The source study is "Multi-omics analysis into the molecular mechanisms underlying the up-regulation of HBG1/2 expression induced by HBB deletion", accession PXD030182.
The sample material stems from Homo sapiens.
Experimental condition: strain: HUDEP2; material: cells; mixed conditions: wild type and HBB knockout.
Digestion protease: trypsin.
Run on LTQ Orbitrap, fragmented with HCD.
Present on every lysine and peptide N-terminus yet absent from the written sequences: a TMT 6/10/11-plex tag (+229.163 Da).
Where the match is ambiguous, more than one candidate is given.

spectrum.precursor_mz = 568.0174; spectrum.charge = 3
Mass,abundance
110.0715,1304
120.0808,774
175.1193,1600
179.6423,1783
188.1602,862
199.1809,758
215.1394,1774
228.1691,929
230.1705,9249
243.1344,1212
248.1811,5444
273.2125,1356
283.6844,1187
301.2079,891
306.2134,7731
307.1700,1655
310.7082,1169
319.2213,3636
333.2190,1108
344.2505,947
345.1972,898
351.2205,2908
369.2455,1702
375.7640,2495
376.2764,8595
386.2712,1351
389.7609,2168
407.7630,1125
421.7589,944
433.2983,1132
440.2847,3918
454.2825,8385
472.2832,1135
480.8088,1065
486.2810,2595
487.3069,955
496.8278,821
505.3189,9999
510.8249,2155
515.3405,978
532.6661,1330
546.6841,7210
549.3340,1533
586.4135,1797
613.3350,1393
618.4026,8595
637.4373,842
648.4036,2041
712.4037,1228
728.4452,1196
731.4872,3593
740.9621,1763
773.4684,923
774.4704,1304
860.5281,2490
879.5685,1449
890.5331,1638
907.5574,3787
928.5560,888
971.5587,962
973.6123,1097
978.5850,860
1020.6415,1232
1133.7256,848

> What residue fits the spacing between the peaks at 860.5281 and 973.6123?
The residue matching the gap of 113.0842 is leucine or isoleucine (L/I), residue mass 113.0841.

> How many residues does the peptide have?
It has 10 residues.

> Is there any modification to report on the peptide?
Yes, it carries oxidation on M3.

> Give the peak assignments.
y1 (376.2764) | y2 (505.3189) | y3 (618.4026) | y4 (731.4872) | y5 (860.5281) | y6 (973.6123) | y6++ (487.3069) | b1 (386.2712) | b5++ (421.7589) | b6 (971.5587) | b6++ (486.2810) | b3-NH3 (613.3350) | b3-NH3++ (307.1700) | b4-NH3 (712.4037) | b6-CH4SO (907.5574) | b7-CH4SO (1020.6415) | b8-CH4SO (1133.7256) | precursor-CH4SO+++ (546.6841) | intact tag (230.1705)

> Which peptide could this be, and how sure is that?
RPM(ox)VIEIIEK (0.99)

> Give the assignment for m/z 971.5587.
You are looking at b6 at m/z 971.5587, which corresponds to the first 6 residues (RPMVIE), charge 1+.

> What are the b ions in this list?
b1, b5 and b6.

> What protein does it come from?
Complex I assembly factor TMEM126B, mitochondrial (TMEM126B, Q8IUX1), residues 50 to 59.